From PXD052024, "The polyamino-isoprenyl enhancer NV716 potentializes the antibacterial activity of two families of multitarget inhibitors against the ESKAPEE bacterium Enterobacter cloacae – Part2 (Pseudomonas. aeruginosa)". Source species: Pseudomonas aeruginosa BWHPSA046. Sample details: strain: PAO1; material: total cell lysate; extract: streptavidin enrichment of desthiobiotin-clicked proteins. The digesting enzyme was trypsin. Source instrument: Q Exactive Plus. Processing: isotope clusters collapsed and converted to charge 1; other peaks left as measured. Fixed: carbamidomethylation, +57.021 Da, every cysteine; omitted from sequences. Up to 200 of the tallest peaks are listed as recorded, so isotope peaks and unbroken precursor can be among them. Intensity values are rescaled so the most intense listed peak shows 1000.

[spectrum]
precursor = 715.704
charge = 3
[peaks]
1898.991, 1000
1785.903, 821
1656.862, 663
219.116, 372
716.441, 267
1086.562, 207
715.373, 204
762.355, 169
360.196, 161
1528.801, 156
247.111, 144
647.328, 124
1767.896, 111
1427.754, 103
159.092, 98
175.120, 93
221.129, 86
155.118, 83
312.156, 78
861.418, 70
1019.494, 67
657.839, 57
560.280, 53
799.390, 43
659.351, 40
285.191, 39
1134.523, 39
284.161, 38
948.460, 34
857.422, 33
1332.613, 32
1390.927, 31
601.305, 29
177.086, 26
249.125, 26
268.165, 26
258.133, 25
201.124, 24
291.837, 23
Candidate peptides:
1) M(+15.99)VLEGATLIDVGGESTRPGAR - strong, 90%
Modifications: oxidation on M1 | Elemental formula: C89H153N27O32S | Monoisotopic mass: 2144.0896 Da | Share of listed intensity explained: 69% | Protein match: Dihydropteroate synthase (folP, Q9HV49) | Species: Pseudomonas aeruginosa
Ions assigned: y_19 = 1898.991 | y_18 = 1785.903 | y_17 = 1656.862 | a_2 = 219.116 | y_11 = 1086.562 | b_3 = 360.196 | y_15 = 1528.801 | b_2 = 247.111 | y_18-H2O = 1767.896 | y_14 = 1427.754 | y_1 = 175.120 | y_13(2+) = 657.839 | y_12(2+) = 601.305